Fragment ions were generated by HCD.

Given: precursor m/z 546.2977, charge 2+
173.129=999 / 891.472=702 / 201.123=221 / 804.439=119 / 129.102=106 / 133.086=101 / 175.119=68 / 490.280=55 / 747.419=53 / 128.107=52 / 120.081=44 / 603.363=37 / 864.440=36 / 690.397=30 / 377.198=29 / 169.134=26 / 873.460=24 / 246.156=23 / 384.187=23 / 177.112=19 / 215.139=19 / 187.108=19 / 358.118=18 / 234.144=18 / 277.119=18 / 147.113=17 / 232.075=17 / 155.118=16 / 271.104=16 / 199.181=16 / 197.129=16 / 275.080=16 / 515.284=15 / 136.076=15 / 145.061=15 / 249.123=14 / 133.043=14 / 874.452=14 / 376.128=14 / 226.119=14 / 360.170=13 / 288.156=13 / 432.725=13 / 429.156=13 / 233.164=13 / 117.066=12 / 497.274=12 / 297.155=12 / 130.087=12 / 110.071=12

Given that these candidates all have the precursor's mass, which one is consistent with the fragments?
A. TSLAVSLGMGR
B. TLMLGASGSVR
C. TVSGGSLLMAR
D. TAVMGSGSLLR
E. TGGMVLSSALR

Answer: C
b and y ions matched to peaks: 1 for A, 2 for B, 11 for C, 1 for D and 1 for E.

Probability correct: 0.99
Peak labels:
117.066  internal SG-CO
145.061  internal SG
173.129  a2
175.119  y1
187.108  internal VS
201.123  b2
246.156  y2
288.156  b3
360.170  y3-NH3
377.198  y3
384.187  b5-H2O
490.280  y4
603.363  y5
690.397  y6
747.419  y7
804.439  y8
873.460  y9-H2O
874.452  y9-NH3
891.472  y9